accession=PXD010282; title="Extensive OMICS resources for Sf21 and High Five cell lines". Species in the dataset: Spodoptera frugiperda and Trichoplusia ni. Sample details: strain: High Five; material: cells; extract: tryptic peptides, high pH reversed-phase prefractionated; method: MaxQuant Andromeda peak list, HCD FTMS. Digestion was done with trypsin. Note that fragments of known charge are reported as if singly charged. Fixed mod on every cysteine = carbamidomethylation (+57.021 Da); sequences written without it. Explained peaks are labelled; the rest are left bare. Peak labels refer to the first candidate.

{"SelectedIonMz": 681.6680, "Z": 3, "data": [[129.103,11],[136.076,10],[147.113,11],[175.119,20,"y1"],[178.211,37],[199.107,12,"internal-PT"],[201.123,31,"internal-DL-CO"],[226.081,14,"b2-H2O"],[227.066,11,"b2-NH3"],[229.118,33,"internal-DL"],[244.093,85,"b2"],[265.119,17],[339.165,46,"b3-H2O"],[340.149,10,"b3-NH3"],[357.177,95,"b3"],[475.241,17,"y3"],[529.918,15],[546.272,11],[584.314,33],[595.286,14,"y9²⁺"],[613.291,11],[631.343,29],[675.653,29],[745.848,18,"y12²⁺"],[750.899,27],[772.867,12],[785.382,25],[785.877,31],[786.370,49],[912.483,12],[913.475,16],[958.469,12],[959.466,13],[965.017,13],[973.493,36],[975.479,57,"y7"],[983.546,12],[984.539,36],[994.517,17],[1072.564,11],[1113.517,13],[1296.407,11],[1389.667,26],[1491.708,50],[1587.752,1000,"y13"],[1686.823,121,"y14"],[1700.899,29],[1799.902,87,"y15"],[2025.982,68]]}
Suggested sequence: QDLVPTAEVDQTRDNWR
Estimated confidence: 99%
Mods: none | Calculated mass: 2041.9817 Da | Error: +0.2 ppm | Protein match: Activator of 90 kDa heat shock protein ATPase homolog 1 (LOC113505311, A0A7E5WT38) | Species: Trichoplusia ni | Order not fixed by the main ion series: Q1-D2, T6-E8, V9-D10, Q11-D14, N15-W16